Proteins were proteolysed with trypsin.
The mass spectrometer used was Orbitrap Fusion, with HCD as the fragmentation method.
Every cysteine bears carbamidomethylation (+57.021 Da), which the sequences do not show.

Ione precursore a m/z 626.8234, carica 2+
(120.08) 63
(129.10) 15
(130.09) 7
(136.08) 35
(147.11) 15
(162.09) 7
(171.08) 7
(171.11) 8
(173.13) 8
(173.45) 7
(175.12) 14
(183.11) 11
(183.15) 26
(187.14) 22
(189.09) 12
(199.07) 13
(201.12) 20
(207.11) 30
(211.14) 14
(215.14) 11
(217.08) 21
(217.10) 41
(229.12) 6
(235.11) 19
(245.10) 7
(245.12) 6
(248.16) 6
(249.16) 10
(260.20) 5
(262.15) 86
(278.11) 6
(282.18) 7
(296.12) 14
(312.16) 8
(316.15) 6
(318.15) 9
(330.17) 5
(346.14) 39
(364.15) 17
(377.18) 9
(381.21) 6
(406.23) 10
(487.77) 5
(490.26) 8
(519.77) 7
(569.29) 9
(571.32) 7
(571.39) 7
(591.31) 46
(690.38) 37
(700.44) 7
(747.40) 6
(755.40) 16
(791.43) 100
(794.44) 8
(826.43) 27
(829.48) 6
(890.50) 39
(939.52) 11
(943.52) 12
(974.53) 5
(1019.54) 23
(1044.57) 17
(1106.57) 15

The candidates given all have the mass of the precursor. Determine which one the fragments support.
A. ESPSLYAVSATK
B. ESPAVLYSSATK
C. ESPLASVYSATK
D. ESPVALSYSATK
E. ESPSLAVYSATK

Answer: C

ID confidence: very high
Annotation:
129.10 y1-H2O
130.09 y1-NH3
136.08 imm. Y
147.11 y1
189.09 a2
199.07 b2-H2O
217.08 b2
248.16 y2
282.18 int PLA
296.12 b3-H2O
406.23 y4
569.29 y5
755.40 y7
826.43 y8
939.52 y9
1019.54 y10-NH3
1106.57 y11-NH3
Apparently also in the isolation window: FSEVTVTLDSR (2+), giving y1 175.12, b2 235.11, y2 262.15, b3 364.15, y3 377.18, y4 490.26, y5 591.31, y6 690.38, y7 791.43, y8 890.50